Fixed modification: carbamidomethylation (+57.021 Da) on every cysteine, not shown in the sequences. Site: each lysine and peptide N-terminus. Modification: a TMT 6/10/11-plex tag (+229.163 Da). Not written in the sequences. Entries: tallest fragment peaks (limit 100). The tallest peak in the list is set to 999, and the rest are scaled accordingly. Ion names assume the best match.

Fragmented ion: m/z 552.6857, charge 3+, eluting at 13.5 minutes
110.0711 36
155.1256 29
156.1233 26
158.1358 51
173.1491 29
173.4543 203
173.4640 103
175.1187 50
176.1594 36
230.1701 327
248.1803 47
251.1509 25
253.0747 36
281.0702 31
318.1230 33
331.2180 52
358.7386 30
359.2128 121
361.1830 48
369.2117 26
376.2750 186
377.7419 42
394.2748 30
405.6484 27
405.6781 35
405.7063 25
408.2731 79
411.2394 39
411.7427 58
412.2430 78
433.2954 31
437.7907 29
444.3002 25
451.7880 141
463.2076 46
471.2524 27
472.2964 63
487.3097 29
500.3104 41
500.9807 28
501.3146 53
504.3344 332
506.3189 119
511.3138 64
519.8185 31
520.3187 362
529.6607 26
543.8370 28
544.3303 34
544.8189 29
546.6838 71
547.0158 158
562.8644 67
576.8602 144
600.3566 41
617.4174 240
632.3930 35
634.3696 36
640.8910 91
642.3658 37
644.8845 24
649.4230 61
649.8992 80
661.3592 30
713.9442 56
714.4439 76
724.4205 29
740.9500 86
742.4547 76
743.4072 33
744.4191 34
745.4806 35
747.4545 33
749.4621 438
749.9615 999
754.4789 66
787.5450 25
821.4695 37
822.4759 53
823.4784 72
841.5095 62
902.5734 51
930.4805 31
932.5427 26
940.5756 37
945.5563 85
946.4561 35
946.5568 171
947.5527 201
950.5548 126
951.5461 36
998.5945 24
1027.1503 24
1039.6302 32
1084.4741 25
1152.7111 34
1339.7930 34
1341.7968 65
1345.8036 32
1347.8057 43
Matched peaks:
520.3187  b5++
504.3344  y2
230.1701  intact tag
617.4174  y3
376.2750  y1
576.8602  b6++
451.7880  b4++
359.2128  b1
640.8910  b7++
408.2731  b3++
546.6838  precursor-H2O+++
754.4789  y4
511.3138  b5-H2O++
841.5095  y5
649.4230  y7++
331.2180  a1
902.5734  b4
377.7419  y4++
940.5756  y6
110.0711  imm H
1152.7111  b6
1039.6302  b5
358.7386  b2++
487.3097  y2-NH3
787.5450  a3
Sequences that fit: {"EKVSHLQK": 0.99}
PTMs: only the fixed ones
Theoretical neutral mass: 1655.0339 Da
Explained intensity: 34%
Protein: Lipoprotein lipase (LPL, P06858)
Position in protein: 448-455
Protein's organism: Homo sapiens
Neutral mass: 1655.035 Da
Stretches of unproven order: none

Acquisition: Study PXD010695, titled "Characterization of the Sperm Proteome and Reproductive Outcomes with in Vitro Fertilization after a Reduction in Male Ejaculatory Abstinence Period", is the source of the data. The biological source of the sample is Homo sapiens. Conditions of this sample: material: sperm from semen; clinical group: normal. Peptides were produced with trypsin as the protease. Peptides were fragmented with HCD and the spectra were recorded on Orbitrap Fusion.